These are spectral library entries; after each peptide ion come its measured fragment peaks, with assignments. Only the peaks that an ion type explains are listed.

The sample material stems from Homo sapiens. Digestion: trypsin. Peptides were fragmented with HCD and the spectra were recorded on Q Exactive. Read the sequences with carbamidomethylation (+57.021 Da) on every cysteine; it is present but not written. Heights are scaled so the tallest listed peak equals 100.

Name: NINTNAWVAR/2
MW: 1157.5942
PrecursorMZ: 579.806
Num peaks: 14
175.119 17 y1
188.103 5 internal NT-CO
200.139 100 a2
216.098 8 internal NT
228.134 12 b2
246.156 4 y2
345.226 7 y3
531.302 6 y4
602.341 4 y5
716.382 11 y6
817.431 12 y7
913.458 4 b8
914.451 11 y8-NH3
931.473 44 y8
P(correct): 99%